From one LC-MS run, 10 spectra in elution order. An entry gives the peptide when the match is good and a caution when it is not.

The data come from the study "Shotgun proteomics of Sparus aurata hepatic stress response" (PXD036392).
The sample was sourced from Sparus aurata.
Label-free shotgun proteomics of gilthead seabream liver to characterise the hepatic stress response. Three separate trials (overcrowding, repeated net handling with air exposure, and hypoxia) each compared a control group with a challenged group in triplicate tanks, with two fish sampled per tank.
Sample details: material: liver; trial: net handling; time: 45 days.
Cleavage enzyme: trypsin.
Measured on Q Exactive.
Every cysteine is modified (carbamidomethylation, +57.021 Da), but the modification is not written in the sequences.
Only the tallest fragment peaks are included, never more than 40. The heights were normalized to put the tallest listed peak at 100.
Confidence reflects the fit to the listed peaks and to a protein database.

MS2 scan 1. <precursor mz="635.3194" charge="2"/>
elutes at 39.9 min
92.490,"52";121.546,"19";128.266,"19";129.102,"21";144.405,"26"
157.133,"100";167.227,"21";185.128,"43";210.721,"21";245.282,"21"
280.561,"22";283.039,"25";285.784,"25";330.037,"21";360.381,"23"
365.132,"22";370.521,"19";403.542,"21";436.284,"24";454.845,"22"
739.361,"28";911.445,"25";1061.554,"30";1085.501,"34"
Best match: ALSSTASTAAFDK
ID confidence: 0.90
Modifications: none
Precursor mass error: -0.5 ppm
Share of listed intensity explained: 37%
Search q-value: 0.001
From protein: Selenocysteine-specific elongation factor (EEFSEC, A0A671W3T7)
Matched peaks:
m/z 129.102: y1-H2O+
m/z 157.133: a2+
m/z 185.128: b2+
m/z 739.361: y7+
m/z 911.445: y9+
m/z 1085.501: y11+

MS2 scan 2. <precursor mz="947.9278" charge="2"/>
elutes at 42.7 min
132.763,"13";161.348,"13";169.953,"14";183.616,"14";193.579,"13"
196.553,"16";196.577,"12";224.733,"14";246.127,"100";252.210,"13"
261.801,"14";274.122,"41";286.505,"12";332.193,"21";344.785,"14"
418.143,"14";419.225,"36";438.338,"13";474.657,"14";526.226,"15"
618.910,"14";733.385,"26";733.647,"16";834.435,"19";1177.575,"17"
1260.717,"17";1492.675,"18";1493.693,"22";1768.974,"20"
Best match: CIEGSGDQVDTSNLSGGAK
ID confidence: 0.90
Modifications: only the fixed ones
Precursor mass error: +1.9 ppm
Share of listed intensity explained: 45%
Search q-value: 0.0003
From protein: Dynamin-2 (LOC115580325, A0A671X3G6)
Matched peaks:
m/z 246.127: a2+
m/z 274.122: b2+
m/z 332.193: y4+
m/z 419.225: y5+
m/z 733.385: y8+
m/z 834.435: y9+
m/z 1492.675: y16+

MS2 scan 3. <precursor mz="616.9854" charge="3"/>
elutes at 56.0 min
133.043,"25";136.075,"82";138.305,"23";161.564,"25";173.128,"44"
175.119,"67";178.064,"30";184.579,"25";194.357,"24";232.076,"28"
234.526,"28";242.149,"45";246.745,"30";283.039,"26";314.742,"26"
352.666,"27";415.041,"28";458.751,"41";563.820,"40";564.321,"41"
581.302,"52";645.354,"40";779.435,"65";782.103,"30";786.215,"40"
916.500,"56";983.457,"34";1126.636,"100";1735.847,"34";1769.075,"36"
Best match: ACQSIYPLHDVYVRK
ID confidence: 0.90
Modifications: only the fixed ones
Precursor mass error: -0.5 ppm
Share of listed intensity explained: 44%
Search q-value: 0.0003
Matched peaks:
m/z 133.043: immonium C(cam)
m/z 136.075: immonium Y
m/z 232.076: b2+
m/z 458.751: y7++
m/z 563.820: y9++
m/z 564.321: y9++ iso1
m/z 645.354: y10++
m/z 779.435: y6+
m/z 916.500: y7+
m/z 1126.636: y9+

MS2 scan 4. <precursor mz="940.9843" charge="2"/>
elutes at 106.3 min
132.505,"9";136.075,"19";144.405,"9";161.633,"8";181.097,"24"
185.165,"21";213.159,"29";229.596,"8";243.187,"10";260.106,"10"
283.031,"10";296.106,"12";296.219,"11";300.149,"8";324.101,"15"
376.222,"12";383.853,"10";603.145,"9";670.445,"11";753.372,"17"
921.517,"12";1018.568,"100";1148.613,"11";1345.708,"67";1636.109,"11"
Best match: VIYCPTEPGNYIVSIR
ID confidence: 0.90
Modifications: only the fixed ones
Precursor mass error: +2.0 ppm
Share of listed intensity explained: 66%
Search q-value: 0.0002
From protein: Filamin B (FLNB, A0A671XTP3)
Matched peaks:
m/z 136.075: immonium Y
m/z 185.165: a2+
m/z 213.159: b2+
m/z 296.106: internal YC-CO
m/z 324.101: internal YC
m/z 376.222: b3+
m/z 753.372: y13++
m/z 921.517: y8+
m/z 1018.568: y9+
m/z 1345.708: y12+

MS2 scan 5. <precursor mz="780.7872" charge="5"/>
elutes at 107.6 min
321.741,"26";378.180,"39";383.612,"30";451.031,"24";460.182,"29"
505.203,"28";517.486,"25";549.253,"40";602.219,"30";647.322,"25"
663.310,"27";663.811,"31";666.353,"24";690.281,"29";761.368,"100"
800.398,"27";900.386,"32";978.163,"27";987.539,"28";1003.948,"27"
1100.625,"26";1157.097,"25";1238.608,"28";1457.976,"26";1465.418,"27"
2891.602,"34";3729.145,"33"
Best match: GADNFNAQVIILNHPGQINAGYAPVLDCHTAHIACK
ID confidence: 0.60
Matched peaks:
m/z 378.180: y3+
m/z 505.203: b5+
m/z 549.253: y9++
m/z 602.219: b6-NH3+
m/z 663.310: y11++
m/z 663.811: y11++ iso1
m/z 690.281: b7+
m/z 761.368: y13++
m/z 800.398: y7+
m/z 900.386: b9-NH3+
m/z 1238.608: b24++

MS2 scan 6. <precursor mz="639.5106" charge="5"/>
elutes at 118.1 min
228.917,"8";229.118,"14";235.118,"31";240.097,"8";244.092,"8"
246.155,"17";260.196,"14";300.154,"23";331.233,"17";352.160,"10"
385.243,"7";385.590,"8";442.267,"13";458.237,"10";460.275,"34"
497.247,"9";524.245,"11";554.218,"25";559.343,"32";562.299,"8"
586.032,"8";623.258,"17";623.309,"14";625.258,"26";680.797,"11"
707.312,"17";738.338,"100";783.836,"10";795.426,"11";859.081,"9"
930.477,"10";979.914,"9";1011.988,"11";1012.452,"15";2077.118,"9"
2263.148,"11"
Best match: LASDHVDPHLCDFLETHYLNEQVEAIK
ID confidence: 0.90
Modifications: only the fixed ones
Precursor mass error: -0.6 ppm
Share of listed intensity explained: 60%
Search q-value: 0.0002
From protein: Ferritin (LOC115576013, A0A671X9N9)
Matched peaks:
m/z 229.118: internal VE
m/z 235.118: internal PH
m/z 244.092: internal NE
m/z 260.196: y2+
m/z 300.154: internal VEA
m/z 331.233: y3+
m/z 352.160: internal DHV
m/z 442.267: y4-H2O+
m/z 460.275: y4+
m/z 524.245: b5+
m/z 559.343: y5+
m/z 623.258: internal PHLCD
m/z 623.309: b6+
m/z 680.797: b12++
m/z 738.338: b7+
m/z 930.477: y8+

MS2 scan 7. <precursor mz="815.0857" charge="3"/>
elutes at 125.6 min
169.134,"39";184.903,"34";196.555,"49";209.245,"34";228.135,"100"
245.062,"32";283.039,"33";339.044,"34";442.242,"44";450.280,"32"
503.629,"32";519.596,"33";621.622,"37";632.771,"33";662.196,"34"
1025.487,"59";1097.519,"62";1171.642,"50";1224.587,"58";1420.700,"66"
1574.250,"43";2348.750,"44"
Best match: INYLTFIGTPVQATNMNDFKR
ID confidence: 0.90
Modifications: none
Precursor mass error: -0.5 ppm
Share of listed intensity explained: 32%
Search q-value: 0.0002
From protein: Thioredoxin-like 1 (TXNL1, A0A671V7N9)
Matched peaks:
m/z 228.135: b2+
m/z 450.280: y3+
m/z 1025.487: y8+
m/z 1224.587: y10+
m/z 1420.700: y12+

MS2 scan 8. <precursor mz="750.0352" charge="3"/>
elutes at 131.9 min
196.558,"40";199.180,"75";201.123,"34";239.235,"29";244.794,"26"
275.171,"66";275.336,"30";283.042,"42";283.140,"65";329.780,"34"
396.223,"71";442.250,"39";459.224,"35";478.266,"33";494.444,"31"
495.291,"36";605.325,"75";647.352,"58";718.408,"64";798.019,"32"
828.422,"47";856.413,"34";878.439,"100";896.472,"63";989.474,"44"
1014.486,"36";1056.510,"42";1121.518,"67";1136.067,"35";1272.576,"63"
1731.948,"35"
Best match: NPALVFADADLDQCIETTVR
ID confidence: 0.90
Modifications: only the fixed ones
Precursor mass error: -0.2 ppm
Share of listed intensity explained: 45%
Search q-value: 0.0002
From protein: 2-aminomuconic semialdehyde dehydrogenase (ALDH8A1, A0A671W9X5)
Matched peaks:
m/z 201.123: internal TV
m/z 283.140: b3+
m/z 396.223: b4+
m/z 478.266: b5-NH3+
m/z 495.291: b5+
m/z 605.325: y5+
m/z 718.408: y6+
m/z 828.422: b8+
m/z 878.439: y7+
m/z 989.474: y8-NH3+
m/z 1014.486: b10+
m/z 1121.518: y9+

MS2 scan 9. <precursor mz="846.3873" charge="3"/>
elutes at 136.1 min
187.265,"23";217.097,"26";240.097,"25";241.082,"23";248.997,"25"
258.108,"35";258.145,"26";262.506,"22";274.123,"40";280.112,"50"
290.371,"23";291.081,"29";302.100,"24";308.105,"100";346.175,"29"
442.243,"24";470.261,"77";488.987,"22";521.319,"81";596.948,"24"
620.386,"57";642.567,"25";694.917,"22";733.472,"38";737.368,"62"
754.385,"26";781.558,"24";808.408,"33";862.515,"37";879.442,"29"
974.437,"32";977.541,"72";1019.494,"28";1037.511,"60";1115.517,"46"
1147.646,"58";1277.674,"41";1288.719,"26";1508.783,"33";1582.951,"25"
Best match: FCFEGMEESGSEGLDELVFARK
ID confidence: 0.90
Modifications: only the fixed ones
Precursor mass error: +5.9 ppm
Share of listed intensity explained: 38%
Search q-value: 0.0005
From protein: Cytosolic non-specific dipeptidase (CNDP2, A0A671W6L7)
Matched peaks:
m/z 280.112: a2+
m/z 308.105: b2+
m/z 521.319: y4+
m/z 620.386: y5+
m/z 733.472: y6+
m/z 754.385: y14++
m/z 862.515: y7+
m/z 977.541: y8+
m/z 1115.517: y20++
m/z 1147.646: y10+

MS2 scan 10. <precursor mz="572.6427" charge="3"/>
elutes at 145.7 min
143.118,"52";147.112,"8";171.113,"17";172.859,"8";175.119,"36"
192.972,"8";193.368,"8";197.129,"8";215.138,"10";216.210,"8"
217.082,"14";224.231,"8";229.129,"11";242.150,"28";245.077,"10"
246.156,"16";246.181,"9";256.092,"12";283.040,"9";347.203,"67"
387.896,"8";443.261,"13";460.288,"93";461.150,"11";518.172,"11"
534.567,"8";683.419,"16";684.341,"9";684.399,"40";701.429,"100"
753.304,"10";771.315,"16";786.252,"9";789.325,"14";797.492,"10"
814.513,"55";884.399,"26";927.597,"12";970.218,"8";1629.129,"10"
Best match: GLGTDEDTILQLLTAR
ID confidence: 0.99
Modifications: none
Precursor mass error: -2.2 ppm
Share of listed intensity explained: 82%
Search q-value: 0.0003
From protein: Annexin (ANXA5, A0A671YT50)
Matched peaks:
m/z 143.118: a2+
m/z 171.113: b2+
m/z 175.119: y1+
m/z 197.129: internal TI-H2O
m/z 215.138: internal TI
m/z 217.082: internal TD
m/z 229.129: y2-NH3+
m/z 242.150: internal LQ
m/z 245.077: internal DE
m/z 246.156: y2+
m/z 347.203: y3+
m/z 443.261: y4-NH3+
m/z 460.288: y4+
m/z 461.150: internal TDED
m/z 683.419: y6-H2O+
m/z 684.399: y6-NH3+
m/z 701.429: y6+
m/z 771.315: b8-H2O+
m/z 789.325: b8+
m/z 797.492: y7-NH3+
m/z 814.513: y7+
m/z 884.399: b9-H2O+
m/z 927.597: y8+